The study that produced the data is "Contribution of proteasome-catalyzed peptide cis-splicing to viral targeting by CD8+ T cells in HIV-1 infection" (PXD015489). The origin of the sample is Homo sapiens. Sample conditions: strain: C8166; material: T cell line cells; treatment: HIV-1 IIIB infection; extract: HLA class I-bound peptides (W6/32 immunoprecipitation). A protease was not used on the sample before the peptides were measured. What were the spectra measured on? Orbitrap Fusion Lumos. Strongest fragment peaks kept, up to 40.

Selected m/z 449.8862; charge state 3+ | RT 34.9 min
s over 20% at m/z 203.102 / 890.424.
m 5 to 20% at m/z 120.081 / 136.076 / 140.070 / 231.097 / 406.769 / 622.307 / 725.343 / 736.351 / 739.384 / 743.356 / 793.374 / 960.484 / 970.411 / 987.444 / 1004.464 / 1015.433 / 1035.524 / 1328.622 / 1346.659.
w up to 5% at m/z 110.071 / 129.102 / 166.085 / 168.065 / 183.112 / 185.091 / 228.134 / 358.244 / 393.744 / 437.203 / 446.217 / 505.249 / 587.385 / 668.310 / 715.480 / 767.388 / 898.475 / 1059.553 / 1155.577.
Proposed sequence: TEINPGNYRHF [0.99]
Modifications: none
Chemical formula: C60H86N18O18
Calculated monoisotopic mass: 1346.6367 Da
Precursor mass error: +0.0 ppm
Intensity explained: 62%
Bond coverage: 7 of 10
Measured neutral mass: 1346.637 Da
Residues whose order the peaks leave open: T1-E2, Y8-H10
What each peak is: y1 at 166.085; y4 at 622.307; y5 at 736.351; y6 at 793.374; y7 at 890.424; y8 at 1004.464; b2 at 231.097; y7-NH3++ at 437.203; y8-NH3 at 987.444; a2 at 203.102; int IN at 228.134; int PGNYRH at 725.343; imm H at 110.071; imm F at 120.081; imm Y at 136.076